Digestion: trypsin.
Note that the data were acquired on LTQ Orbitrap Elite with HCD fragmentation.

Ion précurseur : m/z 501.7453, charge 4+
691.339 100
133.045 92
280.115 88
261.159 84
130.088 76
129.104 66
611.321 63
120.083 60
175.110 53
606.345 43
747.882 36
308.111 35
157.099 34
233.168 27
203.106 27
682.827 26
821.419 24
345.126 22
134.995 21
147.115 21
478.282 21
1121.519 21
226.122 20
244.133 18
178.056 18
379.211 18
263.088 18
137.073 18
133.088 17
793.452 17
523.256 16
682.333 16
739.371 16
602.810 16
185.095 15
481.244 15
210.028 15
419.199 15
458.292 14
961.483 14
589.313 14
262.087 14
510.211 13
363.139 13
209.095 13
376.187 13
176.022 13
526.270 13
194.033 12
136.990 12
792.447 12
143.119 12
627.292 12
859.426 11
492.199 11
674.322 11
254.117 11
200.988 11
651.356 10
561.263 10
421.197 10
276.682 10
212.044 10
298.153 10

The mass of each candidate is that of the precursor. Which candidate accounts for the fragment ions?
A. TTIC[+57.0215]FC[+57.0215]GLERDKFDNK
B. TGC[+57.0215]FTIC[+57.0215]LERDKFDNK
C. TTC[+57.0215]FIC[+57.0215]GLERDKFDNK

C, peptide TTC[+57.0215]FIC[+57.0215]GLERDKFDNK. Ion types: b and y; matched: 9 for A, 6 for B and 13 for C.

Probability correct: 0.90
Peak labels:
147.115  y1
261.159  y2
376.187  y3
523.256  y4
651.356  y5
526.270  y8^2+
611.321  y10^2+
691.339  y11^2+
747.882  y12^2+
821.419  y13^2+
203.106  b2
363.139  b3
510.211  b4
129.104  y1-H2O
130.088  y1-NH3
244.133  y2-NH3
602.810  y10-NH3^2+
682.333  y11-H2O^2+
682.827  y11-NH3^2+
739.371  y12-NH3^2+
185.095  b2-H2O
345.126  b3-H2O
492.199  b4-H2O
175.110  a2
262.087  int. TC[+57.0215]
280.115  int. C[+57.0215]F-CO
308.111  int. C[+57.0215]F
421.197  int. C[+57.0215]FI
120.083  F immonium
133.045  C(cam) immonium